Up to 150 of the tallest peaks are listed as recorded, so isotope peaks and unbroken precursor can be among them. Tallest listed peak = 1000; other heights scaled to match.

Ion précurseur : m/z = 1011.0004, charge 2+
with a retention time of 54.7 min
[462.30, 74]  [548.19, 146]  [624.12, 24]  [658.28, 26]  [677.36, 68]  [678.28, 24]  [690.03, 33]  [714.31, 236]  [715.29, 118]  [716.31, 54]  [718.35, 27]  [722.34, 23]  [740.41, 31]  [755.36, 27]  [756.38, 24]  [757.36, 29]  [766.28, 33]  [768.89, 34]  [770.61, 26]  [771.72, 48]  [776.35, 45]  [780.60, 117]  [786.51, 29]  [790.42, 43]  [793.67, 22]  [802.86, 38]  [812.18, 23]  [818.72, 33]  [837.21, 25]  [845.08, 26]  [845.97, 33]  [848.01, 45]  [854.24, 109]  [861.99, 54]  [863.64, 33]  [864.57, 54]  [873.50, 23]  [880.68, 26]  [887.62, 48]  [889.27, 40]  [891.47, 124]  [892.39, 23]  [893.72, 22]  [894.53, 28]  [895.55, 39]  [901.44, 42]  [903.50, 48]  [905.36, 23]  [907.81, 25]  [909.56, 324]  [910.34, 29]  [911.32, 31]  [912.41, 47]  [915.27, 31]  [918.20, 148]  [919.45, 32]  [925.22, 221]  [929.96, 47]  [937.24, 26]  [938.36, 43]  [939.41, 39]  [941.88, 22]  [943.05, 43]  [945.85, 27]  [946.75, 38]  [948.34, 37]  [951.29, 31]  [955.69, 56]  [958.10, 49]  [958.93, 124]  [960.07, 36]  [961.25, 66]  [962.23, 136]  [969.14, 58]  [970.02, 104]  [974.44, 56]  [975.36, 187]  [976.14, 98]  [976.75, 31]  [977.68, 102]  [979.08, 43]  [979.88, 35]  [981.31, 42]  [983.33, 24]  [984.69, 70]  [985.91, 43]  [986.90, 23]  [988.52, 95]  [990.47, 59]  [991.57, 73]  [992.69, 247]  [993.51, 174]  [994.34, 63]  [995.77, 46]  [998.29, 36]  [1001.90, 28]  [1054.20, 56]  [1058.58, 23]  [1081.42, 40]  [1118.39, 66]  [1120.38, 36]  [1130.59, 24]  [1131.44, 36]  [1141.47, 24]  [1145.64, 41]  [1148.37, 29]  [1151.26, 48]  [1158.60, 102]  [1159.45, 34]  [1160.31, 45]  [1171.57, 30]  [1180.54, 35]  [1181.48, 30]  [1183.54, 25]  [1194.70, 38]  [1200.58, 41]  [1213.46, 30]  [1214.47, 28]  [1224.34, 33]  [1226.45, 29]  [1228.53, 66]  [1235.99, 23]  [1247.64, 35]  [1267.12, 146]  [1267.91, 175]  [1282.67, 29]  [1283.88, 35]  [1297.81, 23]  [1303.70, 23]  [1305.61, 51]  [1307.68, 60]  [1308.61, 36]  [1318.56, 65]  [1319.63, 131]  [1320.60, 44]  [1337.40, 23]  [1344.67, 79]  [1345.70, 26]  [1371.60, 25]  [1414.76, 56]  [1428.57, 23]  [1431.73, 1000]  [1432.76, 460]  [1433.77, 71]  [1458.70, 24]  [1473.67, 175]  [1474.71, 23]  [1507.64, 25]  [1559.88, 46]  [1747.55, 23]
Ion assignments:
548.19  y4
677.36  y5
790.42  y6
891.47  y7
990.47  y8
1247.64  y10
1431.73  y12
1559.88  y13
780.60  y13++
854.24  y14++
918.20  y15++
975.36  y16++
462.30  b4
903.50  b8
1130.59  b10
1344.67  b12
1473.67  b13
757.36  b7-NH3
678.28  y5 M+1
892.39  y7 M+1
1345.70  b12 M+1
1432.76  y12 M+1
1474.71  b13 M+1
Candidate: ADQFKPSEQVTLEPFER
How sure: 0.99
Mods: none
Bond coverage: 12 of 16
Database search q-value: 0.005
Order not fixed by the main ion series: P6-S7, P14-R17

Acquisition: Protein cleavage by trypsin. For these spectra the fragmentation method was CID. Fragment tolerance: 0.5 m/z.